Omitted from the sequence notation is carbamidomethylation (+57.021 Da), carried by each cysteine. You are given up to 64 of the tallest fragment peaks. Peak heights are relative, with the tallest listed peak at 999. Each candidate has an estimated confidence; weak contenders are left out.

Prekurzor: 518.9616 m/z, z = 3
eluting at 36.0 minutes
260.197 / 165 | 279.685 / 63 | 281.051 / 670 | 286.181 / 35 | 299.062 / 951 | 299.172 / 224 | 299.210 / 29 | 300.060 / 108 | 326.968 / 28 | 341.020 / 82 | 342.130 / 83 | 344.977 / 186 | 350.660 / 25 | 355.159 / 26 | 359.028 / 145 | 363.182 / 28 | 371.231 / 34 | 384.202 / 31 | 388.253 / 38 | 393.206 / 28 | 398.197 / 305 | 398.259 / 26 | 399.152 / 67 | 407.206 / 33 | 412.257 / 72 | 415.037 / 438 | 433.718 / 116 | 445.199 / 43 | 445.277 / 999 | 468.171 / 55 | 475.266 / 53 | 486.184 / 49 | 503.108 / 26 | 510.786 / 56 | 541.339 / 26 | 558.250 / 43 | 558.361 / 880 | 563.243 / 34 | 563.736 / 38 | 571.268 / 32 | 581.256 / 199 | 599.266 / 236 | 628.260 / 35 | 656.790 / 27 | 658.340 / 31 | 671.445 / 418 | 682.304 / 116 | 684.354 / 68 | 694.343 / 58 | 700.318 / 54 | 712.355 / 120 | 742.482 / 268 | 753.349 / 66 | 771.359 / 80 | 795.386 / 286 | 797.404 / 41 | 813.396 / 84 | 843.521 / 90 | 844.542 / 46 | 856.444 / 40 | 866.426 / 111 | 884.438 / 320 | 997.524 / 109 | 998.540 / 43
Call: IPEDGSLTALLGQIK
Match confidence: 99%
Formula: C69H119N17O23 | Precursor error: -2.2 ppm | Intensity explained: 55% | Bonds covered: 8 of 14 | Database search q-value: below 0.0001 | Protein: DUF4139 domain-containing protein (MXAN_0657, Q1DEJ8) | Location: 93-107
Assigned peaks:
260.197 / 165 <y2> | 279.685 / 63 <y5^2> | 281.051 / 670 <?> | 286.181 / 35 <?> | 299.062 / 951 <?> | 299.172 / 224 <internal-LGQ> | 299.210 / 29 <?> | 300.060 / 108 <?> | 326.968 / 28 <?> | 341.020 / 82 <?> | 342.130 / 83 <internal-PED> | 344.977 / 186 <?> | 350.660 / 25 <?> | 355.159 / 26 <?> | 359.028 / 145 <?> | 363.182 / 28 <?> | 371.231 / 34 <y3-17> | 384.202 / 31 <?> | 388.253 / 38 <y3> | 393.206 / 28 <?> | 398.197 / 305 <?> | 398.259 / 26 <?> | 399.152 / 67 <internal-PEDG> | 407.206 / 33 <?> | 412.257 / 72 <internal-LLGQ> | 415.037 / 438 <?> | 433.718 / 116 <?> | 445.199 / 43 <?> | 445.277 / 999 <y4> | 468.171 / 55 <?> | 475.266 / 53 <?> | 486.184 / 49 <internal-PEDGS> | 503.108 / 26 <?> | 510.786 / 56 <?> | 541.339 / 26 <y5-17> | 558.250 / 43 <?> | 558.361 / 880 <y5> | 563.243 / 34 <?> | 563.736 / 38 <?> | 571.268 / 32 <a6> | 581.256 / 199 <b6-18> | 599.266 / 236 <b6> | 628.260 / 35 <?> | 656.790 / 27 <?> | 658.340 / 31 <?> | 671.445 / 418 <y6> | 682.304 / 116 <?> | 684.354 / 68 <a7> | 694.343 / 58 <b7-18> | 700.318 / 54 <?> | 712.355 / 120 <b7> | 742.482 / 268 <y7> | 753.349 / 66 <?> | 771.359 / 80 <?> | 795.386 / 286 <b8-18> | 797.404 / 41 <?> | 813.396 / 84 <b8> | 843.521 / 90 <y8> | 844.542 / 46 <?> | 856.444 / 40 <a9> | 866.426 / 111 <b9-18> | 884.438 / 320 <b9> | 997.524 / 109 <b10> | 998.540 / 43 <?>

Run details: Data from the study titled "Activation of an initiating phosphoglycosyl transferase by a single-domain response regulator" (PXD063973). Sample: Myxococcus xanthus DK 1622. The protease used was trypsin. MS2 spectra: HCD, acquired on Orbitrap Exploris 480.